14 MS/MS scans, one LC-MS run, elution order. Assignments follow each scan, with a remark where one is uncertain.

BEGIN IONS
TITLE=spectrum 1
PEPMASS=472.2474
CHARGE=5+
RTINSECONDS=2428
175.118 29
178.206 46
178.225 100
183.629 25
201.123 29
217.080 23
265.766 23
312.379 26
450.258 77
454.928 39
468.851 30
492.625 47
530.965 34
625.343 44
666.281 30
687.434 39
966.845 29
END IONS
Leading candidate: DLHDANTDLIGRHPK(gg)QEKR (confidence 0.65); or DLHDANTDLIGRHPKQEK(gg)R (confidence 0.25)
From protein: Monocarboxylate transporter 1 (SLC16A1, P53985)
Measured neutral mass: 2356.201 Da
Annotated peaks (first sequence): 175.118: y1, 450.258: y6++, 625.343: y9++, 454.928: y10+++, 492.625: y11+++, 530.965: y12+++, 666.281: b6, 201.123: a2, 217.080: internal TD

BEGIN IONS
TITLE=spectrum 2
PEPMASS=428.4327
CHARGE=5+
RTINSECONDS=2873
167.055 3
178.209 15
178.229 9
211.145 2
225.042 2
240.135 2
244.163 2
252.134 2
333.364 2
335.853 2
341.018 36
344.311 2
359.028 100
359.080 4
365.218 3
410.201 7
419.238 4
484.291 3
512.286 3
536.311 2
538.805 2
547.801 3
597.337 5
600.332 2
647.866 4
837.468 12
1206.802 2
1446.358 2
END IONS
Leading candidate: LPPGFSASSTVEKPSK(gg)VHR (confidence 0.90)
Modifications: a diglycine remnant of ubiquitin on K16
Matched intensity: 17%
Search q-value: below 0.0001
From protein: Nuclear pore complex protein Nup155 (NUP155, O75694)
Measured neutral mass: 2137.127 Da
Order not fixed by the main ion series: L1-P2, P3-G4, S6-S9, E12-K13, P14-R19
Annotated peaks: 837.468: y6, 419.238: y6++, 547.801: y8++, 597.337: y9++, 647.866: y10++, 211.145: b2, 365.218: b4, 512.286: b5, 538.805: y8-H2O++, 484.291: a5

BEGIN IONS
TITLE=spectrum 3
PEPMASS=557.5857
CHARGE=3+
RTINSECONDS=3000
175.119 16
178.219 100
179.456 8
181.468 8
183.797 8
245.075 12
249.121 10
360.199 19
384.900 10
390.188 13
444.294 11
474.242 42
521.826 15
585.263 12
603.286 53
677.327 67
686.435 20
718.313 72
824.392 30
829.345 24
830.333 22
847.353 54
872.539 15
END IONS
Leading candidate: TK(gg)ADFFEDENGQR (confidence 0.99)
Modifications: a diglycine remnant of ubiquitin on K2
Matched intensity: 64%
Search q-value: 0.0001
From protein: Fatty acid CoA ligase Acsl3 (ACSL3, O95573)
Measured neutral mass: 1669.735 Da
Order not fixed by the main ion series: T1-F5, G11-Q12
Annotated peaks: 175.119: y1, 360.199: y3, 474.242: y4, 603.286: y5, 718.313: y6, 847.353: y7, 677.327: b5, 824.392: b6, 829.345: y7-H2O, 830.333: y7-NH3, 245.075: internal ED

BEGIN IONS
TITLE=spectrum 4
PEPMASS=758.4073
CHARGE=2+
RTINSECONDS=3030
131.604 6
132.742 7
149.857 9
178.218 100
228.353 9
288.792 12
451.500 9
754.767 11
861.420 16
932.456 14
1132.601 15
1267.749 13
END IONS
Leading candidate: AIQASLAK(gg)VC(cam)ANR (confidence 0.90)
Modifications: a diglycine remnant of ubiquitin on K8 and carbamidomethylation on C10
Matched intensity: 20%
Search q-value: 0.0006
From protein: ATP-binding cassette sub-family B member 6 (ABCB6, Q9NP58)
Measured neutral mass: 1514.800 Da
Order not fixed by the main ion series: A1-A4, S5-L6, K8-R13
Annotated peaks: 861.420: y6, 932.456: y7, 1132.601: y9

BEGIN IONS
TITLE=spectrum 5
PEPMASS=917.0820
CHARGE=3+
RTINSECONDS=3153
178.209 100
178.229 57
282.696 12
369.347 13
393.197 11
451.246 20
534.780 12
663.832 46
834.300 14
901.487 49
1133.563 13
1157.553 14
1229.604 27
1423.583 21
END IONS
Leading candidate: (ac)-AM(ox)NYNAKDEVDGGPPC(cam)APGGTAK(gg)TR (confidence 0.60)
Measured neutral mass: 2748.224 Da
Annotated peaks: 901.487: y8, 451.246: y8++, 1229.604: y11, 663.832: y12++, 1423.583: b13

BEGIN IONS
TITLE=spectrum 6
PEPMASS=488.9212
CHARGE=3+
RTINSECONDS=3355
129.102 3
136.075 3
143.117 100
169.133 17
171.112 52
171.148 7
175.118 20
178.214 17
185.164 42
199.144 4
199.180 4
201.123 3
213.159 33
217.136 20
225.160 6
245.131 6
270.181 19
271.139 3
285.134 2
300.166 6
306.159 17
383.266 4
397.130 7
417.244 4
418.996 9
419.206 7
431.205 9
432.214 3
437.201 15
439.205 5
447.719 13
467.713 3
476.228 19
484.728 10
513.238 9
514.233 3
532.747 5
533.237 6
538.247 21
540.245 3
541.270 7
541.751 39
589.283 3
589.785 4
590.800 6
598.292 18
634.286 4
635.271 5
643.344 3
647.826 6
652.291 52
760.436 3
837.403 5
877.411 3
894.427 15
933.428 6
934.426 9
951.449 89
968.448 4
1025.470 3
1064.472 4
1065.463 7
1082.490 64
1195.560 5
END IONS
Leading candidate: AVVLMGK(gg)NTMMR (confidence 0.99)
Modifications: a diglycine remnant of ubiquitin on K7
Matched intensity: 84%
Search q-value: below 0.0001
From protein: Large ribosomal subunit protein uL10 (RPLP0, P05388)
Measured neutral mass: 1463.742 Da
Order not fixed by the main ion series: A1-V2
Annotated peaks: 175.118: y1, 306.159: y2, 437.201: y3, 538.247: y4, 652.291: y5, 894.427: y6, 447.719: y6++, 951.449: y7, 476.228: y7++, 1082.490: y8, 541.751: y8++, 1195.560: y9, 598.292: y9++, 647.826: y10++, 171.112: b2, 270.181: b3, 383.266: b4, 634.286: y5-H2O, 635.271: y5-NH3, 877.411: y6-NH3, 439.205: y6-NH3++, 933.428: y7-H2O, 934.426: y7-NH3, 467.713: y7-NH3++, 1064.472: y8-H2O, 1065.463: y8-NH3, 532.747: y8-H2O++, 533.237: y8-NH3++, 589.283: y9-H2O++, 589.785: y9-NH3++, 143.117: a2, 171.148: internal VV-CO, 185.164: internal VL-CO, 199.144: internal VV, 213.159: internal VL, 217.136: internal LM-CO, 245.131: internal LM, 300.166: internal GK(gg), 431.205: internal MGK(gg)

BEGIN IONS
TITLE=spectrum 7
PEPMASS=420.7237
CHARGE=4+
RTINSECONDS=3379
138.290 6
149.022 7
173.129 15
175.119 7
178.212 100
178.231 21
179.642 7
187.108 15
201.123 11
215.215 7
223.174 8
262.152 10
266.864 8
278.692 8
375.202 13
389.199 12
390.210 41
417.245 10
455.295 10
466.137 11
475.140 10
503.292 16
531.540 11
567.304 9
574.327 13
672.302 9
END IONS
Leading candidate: K(gg)SGKDFVTEALQSR (confidence 0.50); or KSGK(gg)DFVTEALQSR (confidence 0.40)
From protein: Phosphomevalonate kinase (PMVK, Q15126)
Measured neutral mass: 1678.866 Da
Annotated peaks (first sequence): 175.119: y1, 262.152: y2, 390.210: y3, 503.292: y4, 574.327: y5, 389.199: b6++

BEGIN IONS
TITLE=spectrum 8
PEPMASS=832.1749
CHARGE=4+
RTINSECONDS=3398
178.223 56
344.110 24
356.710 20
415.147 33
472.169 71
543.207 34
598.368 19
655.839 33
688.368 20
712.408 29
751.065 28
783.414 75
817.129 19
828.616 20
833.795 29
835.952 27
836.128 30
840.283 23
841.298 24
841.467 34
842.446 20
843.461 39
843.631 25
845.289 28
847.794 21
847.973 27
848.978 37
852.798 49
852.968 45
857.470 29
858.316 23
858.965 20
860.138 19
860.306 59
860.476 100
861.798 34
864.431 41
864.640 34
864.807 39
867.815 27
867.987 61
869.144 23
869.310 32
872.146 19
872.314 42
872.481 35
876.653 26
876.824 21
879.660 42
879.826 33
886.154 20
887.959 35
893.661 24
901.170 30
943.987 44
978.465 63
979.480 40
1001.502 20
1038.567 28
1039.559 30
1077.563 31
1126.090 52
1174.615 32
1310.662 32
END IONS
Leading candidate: K(gg)YGGSVGSQPPPVAPEPGPVPSSPSQEPPTKR (confidence 0.60)
Measured neutral mass: 3324.670 Da
Annotated peaks: 598.368: y5, 1039.559: y9, 1310.662: y12, 655.839: y12++, 943.987: y18++, 1077.563: y21++, 1126.090: y22++, 751.065: y22+++, 1174.615: y23++, 783.414: y23+++, 978.465: b9

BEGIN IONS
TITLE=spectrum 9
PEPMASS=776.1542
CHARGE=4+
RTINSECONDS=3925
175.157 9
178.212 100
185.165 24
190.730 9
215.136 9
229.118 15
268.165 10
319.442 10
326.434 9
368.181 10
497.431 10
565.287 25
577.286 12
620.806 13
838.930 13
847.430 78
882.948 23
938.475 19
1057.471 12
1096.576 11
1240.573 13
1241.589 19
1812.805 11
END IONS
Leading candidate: VEGGVK(gg)GGQIGLQAPGLSVSGPQGHLESGSGK (confidence 0.60)
Measured neutral mass: 3100.588 Da
Annotated peaks: 577.286: y12++, 1240.573: y13, 620.806: y13++, 847.430: y18++, 565.287: y18+++, 882.948: y19++, 229.118: b2, 1096.576: b11, 838.930: y18-NH3++, 938.475: y20-NH3++, 268.165: internal PGL

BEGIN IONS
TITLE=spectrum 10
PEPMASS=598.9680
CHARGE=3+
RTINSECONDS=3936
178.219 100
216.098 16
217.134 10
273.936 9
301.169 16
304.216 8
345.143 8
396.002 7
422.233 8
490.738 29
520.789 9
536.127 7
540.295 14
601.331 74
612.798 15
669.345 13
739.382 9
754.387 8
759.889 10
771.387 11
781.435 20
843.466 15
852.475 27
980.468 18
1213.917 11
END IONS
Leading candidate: SQEIIPFPSTK(gg)M(ox)MR (confidence 0.55); or SQEIIPFPSTK(gg)MM(ox)R (confidence 0.35)
From protein: Tyrosyl-DNA phosphodiesterase 2 (TDP2, O95551)
Measured neutral mass: 1793.882 Da
Annotated peaks (first sequence): 980.468: y7, 490.738: y7++, 612.798: y9++, 669.345: y10++, 216.098: b2, 345.143: b3

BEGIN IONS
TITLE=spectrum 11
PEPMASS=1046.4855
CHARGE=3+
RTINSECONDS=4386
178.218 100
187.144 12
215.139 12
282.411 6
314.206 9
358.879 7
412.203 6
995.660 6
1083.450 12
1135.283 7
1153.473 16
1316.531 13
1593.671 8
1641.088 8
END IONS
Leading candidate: TIVITK(gg)TTPQSEMGGYYC(cam)NVC(cam)DC(cam)VVK (confidence 0.60)
Measured neutral mass: 3136.435 Da
Annotated peaks: 1153.473: y9, 1316.531: y10, 1593.671: y13, 1083.450: y18++, 215.139: b2, 314.206: b3, 187.144: a2

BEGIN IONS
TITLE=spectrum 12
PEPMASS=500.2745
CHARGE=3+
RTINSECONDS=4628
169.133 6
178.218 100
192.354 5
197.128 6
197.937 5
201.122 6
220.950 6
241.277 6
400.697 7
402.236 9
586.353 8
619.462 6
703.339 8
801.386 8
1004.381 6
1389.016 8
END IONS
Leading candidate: VK(gg)IMLPWDPTGK (confidence 0.90)
Modifications: a diglycine remnant of ubiquitin on K2
Matched intensity: 12%
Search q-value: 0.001
From protein: Small ribosomal subunit protein uS3 (RPS3, P23396)
Measured neutral mass: 1497.802 Da
Order not fixed by the main ion series: V1-L5, W7-D8, P9-K12
Annotated peaks: 402.236: y4, 703.339: y6, 400.697: y7++

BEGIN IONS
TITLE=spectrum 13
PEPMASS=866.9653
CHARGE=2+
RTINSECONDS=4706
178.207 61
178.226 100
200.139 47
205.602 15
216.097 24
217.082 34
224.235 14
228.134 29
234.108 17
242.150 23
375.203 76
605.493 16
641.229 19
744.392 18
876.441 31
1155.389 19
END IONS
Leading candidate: NLFIQQIK(gg)EGTLQS (confidence 0.90)
Modifications: a diglycine remnant of ubiquitin on K8
Matched intensity: 52%
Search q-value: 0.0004
From protein: Cyclic AMP-dependent transcription factor ATF-3 (ATF3, P18847)
Measured neutral mass: 1731.916 Da
Order not fixed by the main ion series: N1-L2, I4-I7, K8-L12, Q13-S14
Annotated peaks: 234.108: y2, 876.441: y7, 228.134: b2, 375.203: b3, 216.097: y2-H2O, 217.082: y2-NH3, 200.139: a2, 242.150: internal IQ

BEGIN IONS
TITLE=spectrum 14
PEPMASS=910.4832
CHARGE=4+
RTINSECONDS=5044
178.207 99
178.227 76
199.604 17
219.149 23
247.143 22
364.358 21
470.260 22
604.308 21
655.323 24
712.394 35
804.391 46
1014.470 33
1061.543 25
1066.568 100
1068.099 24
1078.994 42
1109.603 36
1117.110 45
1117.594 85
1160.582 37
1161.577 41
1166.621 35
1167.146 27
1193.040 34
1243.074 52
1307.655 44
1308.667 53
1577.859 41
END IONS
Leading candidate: TLLPHDPTADVFVTPAEEKPIEIQWVK(gg)PEPK (confidence 0.85)
Modifications: a diglycine remnant of ubiquitin on K27
Matched intensity: 35%
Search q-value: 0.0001
From protein: Ribosome biogenesis protein BRX1 homolog (BRIX1, Q8TDN6)
Measured neutral mass: 3637.904 Da
Order not fixed by the main ion series: T1-V11, V13-T14, P15-K19, P20-V26, P28-K31
Annotated peaks: 470.260: y4, 712.394: y5, 1577.859: y12, 1066.568: y17++, 1166.621: y19++, 1160.582: b11, 1307.655: b12, 1161.577: b11 iso1, 1308.667: b12 iso1

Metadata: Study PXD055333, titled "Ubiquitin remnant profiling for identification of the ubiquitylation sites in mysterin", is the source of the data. This one is from Homo sapiens. Enzyme used for proteolysis: trypsin. Instrument: Orbitrap Fusion Lumos (fragmentation by HCD).